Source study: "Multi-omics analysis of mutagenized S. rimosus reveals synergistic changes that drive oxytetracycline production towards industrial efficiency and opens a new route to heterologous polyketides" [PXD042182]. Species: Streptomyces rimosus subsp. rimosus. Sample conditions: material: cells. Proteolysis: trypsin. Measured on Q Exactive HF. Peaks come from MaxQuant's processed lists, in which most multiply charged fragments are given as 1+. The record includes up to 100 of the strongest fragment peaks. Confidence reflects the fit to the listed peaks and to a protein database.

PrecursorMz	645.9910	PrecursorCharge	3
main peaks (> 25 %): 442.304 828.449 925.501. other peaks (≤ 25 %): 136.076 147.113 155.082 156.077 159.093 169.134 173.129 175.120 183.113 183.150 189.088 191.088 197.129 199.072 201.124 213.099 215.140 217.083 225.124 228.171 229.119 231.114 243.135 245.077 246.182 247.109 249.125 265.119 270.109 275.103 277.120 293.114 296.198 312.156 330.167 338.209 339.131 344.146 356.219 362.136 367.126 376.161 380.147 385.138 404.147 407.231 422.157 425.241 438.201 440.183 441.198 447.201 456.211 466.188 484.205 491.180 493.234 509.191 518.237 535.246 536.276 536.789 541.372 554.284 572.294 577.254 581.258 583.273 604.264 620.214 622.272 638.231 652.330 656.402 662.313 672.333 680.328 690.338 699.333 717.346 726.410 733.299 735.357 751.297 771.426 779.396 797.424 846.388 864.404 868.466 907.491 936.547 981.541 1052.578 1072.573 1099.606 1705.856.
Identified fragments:
- 136.08: Y immonium
- 147.11: y1
- 155.08: internal-PG
- 169.13: internal-VP-CO
- 173.13: y3(2+)
- 183.11: internal-LS-H2O
- 189.09: internal-SE-CO
- 197.13: internal-VP
- 199.07: internal-SE-H2O
- 201.12: internal-LS
- 215.14: a2
- 217.08: internal-SE
- 225.12: b2-H2O
- 228.17: y2-H2O
- 243.14: b2
- 246.18: y2
- 249.13: internal-EF-CO
- 265.12: internal-EY-CO
- 270.11: internal-PGD
- 275.10: internal-EY-H2O
- 277.12: internal-EF
- 293.11: internal-EY
- 296.20: internal-VPV
- 312.16: internal-DVP
- 330.17: internal-LSE
- 338.21: b3-H2O
- 356.22: b3
- 362.14: internal-SEY-H2O
- 380.15: internal-SEY
- 385.14: internal-PGDD
- 404.15: internal-EYE-H2O
- 422.16: internal-EYE
- 425.24: b4-H2O
- 440.18: internal-YEF
- 442.30: y4
- 484.21: internal-PGDDV
- 493.23: internal-LSEY
- 509.19: internal-SEYE
- 536.79: y10(2+)
- 541.37: y5
- 554.28: b5-H2O
- 572.29: b5
- 581.26: internal-PGDDVP
- 656.40: y6
- 717.35: b6-H2O
- 735.36: b6
- 771.43: y7
- 828.45: y8
- 846.39: b7-H2O
- 864.40: b7
- 907.49: y9-H2O
- 925.50: y9
- 1072.57: y10
Peptide call: ELLSEYEFPGDDVPVVK
Certainty: very high
PTMs: none
Calculated mass: 1934.9513 Da
Mass error: -0.1 ppm
Matched intensity: 79%
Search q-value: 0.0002
Protein match: Elongation factor Tu (tuf2, A0ABY3Z539)
Precursor neutral mass: 1934.951 Da